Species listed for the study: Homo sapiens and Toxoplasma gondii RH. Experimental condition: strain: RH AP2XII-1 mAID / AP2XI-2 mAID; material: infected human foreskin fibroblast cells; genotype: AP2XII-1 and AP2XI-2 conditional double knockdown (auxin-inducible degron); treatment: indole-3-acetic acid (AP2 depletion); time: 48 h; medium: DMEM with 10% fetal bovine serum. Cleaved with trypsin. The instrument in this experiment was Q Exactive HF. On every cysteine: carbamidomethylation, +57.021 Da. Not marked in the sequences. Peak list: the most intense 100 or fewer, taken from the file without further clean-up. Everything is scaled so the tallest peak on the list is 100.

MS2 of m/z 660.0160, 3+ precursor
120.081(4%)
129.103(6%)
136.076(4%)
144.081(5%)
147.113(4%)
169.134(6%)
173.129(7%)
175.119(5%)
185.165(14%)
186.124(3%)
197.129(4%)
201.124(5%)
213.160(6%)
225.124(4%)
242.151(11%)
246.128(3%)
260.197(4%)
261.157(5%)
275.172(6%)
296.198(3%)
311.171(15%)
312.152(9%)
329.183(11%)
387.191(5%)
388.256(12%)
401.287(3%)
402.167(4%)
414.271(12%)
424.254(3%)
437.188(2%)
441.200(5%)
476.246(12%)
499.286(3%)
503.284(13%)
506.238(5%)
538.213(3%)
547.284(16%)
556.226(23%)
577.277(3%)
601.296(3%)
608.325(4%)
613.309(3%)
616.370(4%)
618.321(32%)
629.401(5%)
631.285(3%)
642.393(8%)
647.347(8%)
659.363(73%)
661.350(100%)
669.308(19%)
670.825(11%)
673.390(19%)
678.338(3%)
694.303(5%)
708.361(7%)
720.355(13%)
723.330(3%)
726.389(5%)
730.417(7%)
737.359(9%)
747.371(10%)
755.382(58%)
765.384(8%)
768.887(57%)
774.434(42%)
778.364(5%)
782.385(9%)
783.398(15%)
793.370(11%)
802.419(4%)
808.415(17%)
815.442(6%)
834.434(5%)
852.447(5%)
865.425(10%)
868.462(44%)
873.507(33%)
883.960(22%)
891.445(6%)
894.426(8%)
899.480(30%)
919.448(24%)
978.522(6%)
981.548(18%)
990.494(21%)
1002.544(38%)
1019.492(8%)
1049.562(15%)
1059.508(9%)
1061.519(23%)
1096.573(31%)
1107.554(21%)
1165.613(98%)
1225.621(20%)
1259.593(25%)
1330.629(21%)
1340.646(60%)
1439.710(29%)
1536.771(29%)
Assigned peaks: 147.113 [y1 +K], 261.157 [y2 +N], 476.246 [y4 +SQ], 547.284 [y5 +A], 618.321 [y6 +A], 755.382 [y7 +H], 868.462 [y8 +L], 981.548 [y9 +I], 1096.573 [y10 +D], 1225.621 [y11 +E], 613.309 [y11(2+)], 1340.646 [y12 +D], 670.825 [y12(2+)], 1439.710 [y13 +V], 720.355 [y13(2+)], 1536.771 [y14 +P], 768.887 [y14(2+)], 242.151 [b2 +IQ], 329.183 [b3 +S], 129.103 [y1-H2O], 601.296 [y6-NH3], 737.359 [y7-H2O], 225.124 [b2-NH3], 311.171 [b3-H2O], 312.152 [b3-NH3], 424.254 [b4-H2O], 865.425 [b8-NH3], 441.200 [PVDE internal], 556.226 [PVDED internal], 669.308 [PVDEDI internal]
Leading candidate: IQSLPVDEDILHAASQNK (confidence 0.99)
PTMs: none
Cleavages seen: 15 of 17
Protein: Guanylate binding protein, putative (BN1205_106310, B6KR20)
Taxon: Toxoplasma gondii
Precursor neutral mass: 1977.026 Da
Residues the ladder does not order: I1-Q2, S15-Q16